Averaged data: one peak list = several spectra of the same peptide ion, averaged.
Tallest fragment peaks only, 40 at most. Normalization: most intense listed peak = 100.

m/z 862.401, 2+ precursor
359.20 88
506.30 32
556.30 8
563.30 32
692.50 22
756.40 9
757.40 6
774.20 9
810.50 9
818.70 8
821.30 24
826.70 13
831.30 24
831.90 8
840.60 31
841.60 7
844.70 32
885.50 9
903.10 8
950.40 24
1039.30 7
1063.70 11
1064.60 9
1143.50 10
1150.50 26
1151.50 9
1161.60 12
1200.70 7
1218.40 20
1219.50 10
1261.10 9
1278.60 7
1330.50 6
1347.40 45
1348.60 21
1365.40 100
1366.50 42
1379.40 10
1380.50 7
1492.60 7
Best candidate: AC[Carbamidomethyl]LTQSLEEEGFPSR - 0.99
Share of listed intensity explained: 72%; Bonds covered: 12 of 14
Fragment annotation: 359.20: y3, 506.30: y4, 563.30: y5, 692.50: y6, 821.30: y7, 950.40: y8, 1063.70: y9, 1150.50: y10, 1278.60: y11, 1379.40: y12, 1492.60: y13, 826.70: y14++, 774.20: b7, 1161.60: b10, 1218.40: b11, 1365.40: b12, 556.30: b5-H2O, 756.40: b7-H2O, 885.50: b8-H2O, 1143.50: b10-H2O, 1200.70: b11-H2O, 1064.60: y9 isotope, 1151.50: y10 isotope, 1219.50: b11 isotope, 1366.50: b12 isotope, 1380.50: y12 isotope

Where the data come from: The sample was obtained from Schizosaccharomyces pombe. Fragmentation used: CID. MS2 resolution: low (0.5 m/z tolerance).